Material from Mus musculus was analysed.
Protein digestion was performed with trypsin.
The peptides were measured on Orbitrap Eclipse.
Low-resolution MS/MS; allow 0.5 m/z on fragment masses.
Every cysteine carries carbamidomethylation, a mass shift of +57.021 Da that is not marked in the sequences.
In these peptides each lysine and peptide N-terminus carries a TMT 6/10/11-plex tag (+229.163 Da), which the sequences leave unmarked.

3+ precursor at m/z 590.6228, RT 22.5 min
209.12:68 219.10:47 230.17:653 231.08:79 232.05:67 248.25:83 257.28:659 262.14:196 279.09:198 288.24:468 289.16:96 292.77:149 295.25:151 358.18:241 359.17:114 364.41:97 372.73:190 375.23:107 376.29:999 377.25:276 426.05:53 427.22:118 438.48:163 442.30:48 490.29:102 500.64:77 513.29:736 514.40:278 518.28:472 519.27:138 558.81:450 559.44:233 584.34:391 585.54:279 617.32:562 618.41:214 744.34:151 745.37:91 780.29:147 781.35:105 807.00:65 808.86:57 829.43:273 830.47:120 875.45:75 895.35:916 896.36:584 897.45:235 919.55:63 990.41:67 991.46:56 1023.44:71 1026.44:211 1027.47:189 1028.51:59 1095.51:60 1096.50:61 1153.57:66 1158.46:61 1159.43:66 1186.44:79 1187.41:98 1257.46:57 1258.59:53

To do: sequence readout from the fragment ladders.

From precursor m/z 590.6228 and charge 3+, the neutral mass comes to 1768.847 Da.

y ladder as read from the C-terminus, with water plus a proton (19.018) as the base:
y1 376.29: +357.27 = K(+229.16)
y2 513.29: +137.00 = H
y3 584.34: +71.05 = A
y4 744.34: +160.00 = C(+57.02)
y5 875.45: +131.11 = M
y6 990.41: +114.96 = D
y7 1153.57: +163.16 = Y
From the last y ion to the intact peptide (MH+): 616.28 = an unread stretch

For the b series, read from the N-terminus and start from a proton (1.007):
b1 358.18: +357.17 = Q with the terminal +229.16
b2 518.28: +160.10 = C(+57.02)
b3 617.32: +99.04 = V
b4 780.29: +162.97 = Y
b5 895.35: +115.06 = D
b6 1026.44: +131.09 = M
b7 1186.44: +160.00 = C(+57.02)
b8 1257.46: +71.02 = A
Last b ion to MH+ minus water: 494.38 = a gap, perhaps H + K(+229.16)

QCVYDMCAHK, calculated mass 1768.846 Da, is the peptide that was matched.

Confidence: 99%
Labelled peaks:
376.29 → y1
895.35 → b5
513.29 → y2
257.28 → y2^2+
896.36 → b5 iso1
617.32 → b3
518.28 → b2
584.34 → y3
514.40 → y2 iso1
377.25 → y1 iso1
358.18 → b1
618.41 → b3 iso1
1026.44 → b6
372.73 → y4^2+
438.48 → y5^2+
744.34 → y4
292.77 → y3^2+ or y5^3+
780.29 → b4
519.27 → b2 iso1
490.29 → a2
745.37 → y4 iso1
1186.44 → b7
875.45 → y5
990.41 → y6
1153.57 → y7
1257.46 → b8
1258.59 → b8 iso1